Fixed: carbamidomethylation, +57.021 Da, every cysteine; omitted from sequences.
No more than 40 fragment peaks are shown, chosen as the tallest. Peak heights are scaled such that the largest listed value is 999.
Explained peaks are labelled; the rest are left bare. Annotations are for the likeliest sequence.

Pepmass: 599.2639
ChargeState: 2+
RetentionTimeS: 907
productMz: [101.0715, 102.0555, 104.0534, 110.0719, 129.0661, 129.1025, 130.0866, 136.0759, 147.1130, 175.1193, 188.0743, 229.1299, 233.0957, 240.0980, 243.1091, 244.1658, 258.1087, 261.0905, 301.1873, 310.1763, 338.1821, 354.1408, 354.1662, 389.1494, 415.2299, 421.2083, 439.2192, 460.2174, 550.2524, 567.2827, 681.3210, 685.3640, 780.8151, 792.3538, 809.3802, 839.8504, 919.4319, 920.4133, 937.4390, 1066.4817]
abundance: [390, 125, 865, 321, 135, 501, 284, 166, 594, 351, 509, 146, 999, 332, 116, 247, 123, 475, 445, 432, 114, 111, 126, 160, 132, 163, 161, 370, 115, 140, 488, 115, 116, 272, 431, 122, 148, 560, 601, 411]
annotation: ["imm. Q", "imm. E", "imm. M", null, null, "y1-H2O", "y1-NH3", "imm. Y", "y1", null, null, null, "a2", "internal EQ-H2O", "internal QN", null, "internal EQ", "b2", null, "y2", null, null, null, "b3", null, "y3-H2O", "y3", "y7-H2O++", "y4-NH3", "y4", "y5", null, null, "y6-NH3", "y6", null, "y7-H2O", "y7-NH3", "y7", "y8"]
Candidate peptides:
* MEQQNQEYK (high)
Elemental formula: C49H76N14O19S; Calculated mass: 1196.5132 Da; Explained intensity: 76%; Order taken from the database: none

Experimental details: The biological source of the sample is Homo sapiens. Conditions of this sample: material: saliva; clinical group: healthy; fraction: 1. Note that fragmentation was by HCD.